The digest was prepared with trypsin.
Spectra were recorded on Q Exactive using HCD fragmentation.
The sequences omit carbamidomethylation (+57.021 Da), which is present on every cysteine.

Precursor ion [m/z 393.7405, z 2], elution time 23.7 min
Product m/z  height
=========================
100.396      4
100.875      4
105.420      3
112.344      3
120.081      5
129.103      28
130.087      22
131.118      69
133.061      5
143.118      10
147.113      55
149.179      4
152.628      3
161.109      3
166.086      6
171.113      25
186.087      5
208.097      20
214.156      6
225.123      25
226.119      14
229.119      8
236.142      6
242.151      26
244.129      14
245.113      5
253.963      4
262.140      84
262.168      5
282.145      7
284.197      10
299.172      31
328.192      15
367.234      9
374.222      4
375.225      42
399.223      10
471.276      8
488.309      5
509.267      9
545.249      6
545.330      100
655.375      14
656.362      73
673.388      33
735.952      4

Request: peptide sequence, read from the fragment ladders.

Precursor: m/z 393.7405; charge: 2+; neutral mass: 785.466 Da.

Beginning at water plus a proton (19.018), read the y ions from the C-terminus:
y1 147.113: +128.095 = K
y2 262.140: +115.027 = D
y3 375.225: +113.085 = L/I
y4 488.309: +113.084 = L/I
y5 545.330: +57.021 = G
y6 673.388: +128.058 = Q
Gap from the last y ion to MH+: 113.09 = L/I

b ladder (N-terminus first), start = proton (1.007):
b2 242.151: +241.144 = a gap that fits L/I + Q (order open)
b3 299.172: +57.021 = G

The matched sequence, IQGLLDK, has a theoretical mass of 785.465 Da. The ladders do not distinguish L from I.

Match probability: 99%
Peaks accounted for: {"y1-H2O": 129.10, "y1-NH3": 130.09, "GL-CO internal": 143.12, "y1": 147.11, "GL internal": 171.11, "QG internal": 186.09, "a2": 214.16, "b2-NH3": 225.12, "LD internal": 229.12, "y4-NH3++": 236.14, "b2": 242.15, "y2-H2O": 244.13, "y2-NH3": 245.11, "y2": 262.14, "b3-NH3": 282.15, "GLL internal": 284.20, "b3": 299.17, "y6-H2O++": 328.19, "y3": 375.23, "GLLD internal": 399.22, "y4": 488.31, "y5": 545.33, "y6-H2O": 655.38, "y6-NH3": 656.36, "y6": 673.39}